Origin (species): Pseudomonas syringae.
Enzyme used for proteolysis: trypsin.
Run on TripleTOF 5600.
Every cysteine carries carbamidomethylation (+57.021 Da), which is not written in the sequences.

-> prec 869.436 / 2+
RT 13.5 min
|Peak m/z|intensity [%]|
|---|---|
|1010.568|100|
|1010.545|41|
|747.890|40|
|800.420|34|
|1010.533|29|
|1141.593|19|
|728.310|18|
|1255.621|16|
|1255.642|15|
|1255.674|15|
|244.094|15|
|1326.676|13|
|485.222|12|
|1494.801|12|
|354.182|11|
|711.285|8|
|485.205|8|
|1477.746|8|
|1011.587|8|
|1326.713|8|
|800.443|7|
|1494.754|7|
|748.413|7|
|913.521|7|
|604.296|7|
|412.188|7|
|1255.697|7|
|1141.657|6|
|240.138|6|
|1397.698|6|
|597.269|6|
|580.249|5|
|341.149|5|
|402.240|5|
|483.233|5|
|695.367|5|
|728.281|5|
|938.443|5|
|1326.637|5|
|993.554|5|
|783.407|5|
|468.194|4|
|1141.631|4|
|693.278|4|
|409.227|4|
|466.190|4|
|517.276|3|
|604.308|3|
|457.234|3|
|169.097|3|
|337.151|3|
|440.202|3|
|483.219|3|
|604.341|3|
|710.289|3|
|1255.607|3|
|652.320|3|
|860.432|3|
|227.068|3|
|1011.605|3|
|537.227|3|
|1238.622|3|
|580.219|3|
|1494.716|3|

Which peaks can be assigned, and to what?
y(3) at 402.240; y(4) at 517.276; y(5) at 604.308; y(7) at 800.420; y(8) at 913.521; y(9) at 1010.568; y(10) at 1141.593; y(11) at 1255.642; y(12) at 1326.676; y(13) at 1397.698; y(14) at 1494.754; y(14) 2+ at 747.890; b(2) at 244.094; b(3) at 341.149; b(4) at 412.188; b(5) at 483.219; b(6) at 597.269; b(7) at 728.310; b(9) at 938.443; y(7)-NH3 at 783.407; y(9)-NH3 at 993.554; y(11)-NH3 at 1238.622; y(14)-NH3 at 1477.746; b(2)-NH3 at 227.068; b(5)-NH3 at 466.190; b(7)-H2O at 710.289; b(7)-NH3 at 711.285; p-H2O 2+ at 860.432; internal PA at 169.097; internal PAANM at 485.222

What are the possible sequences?
1) DQPAANMPLPVSDNIR (prob. 99%)

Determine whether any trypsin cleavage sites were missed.
Count: 0.

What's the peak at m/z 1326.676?
The peak at m/z 1326.676 is the ion y(12), which here means the last 12 residues (ANMPLPVSDNIR), charge 1+.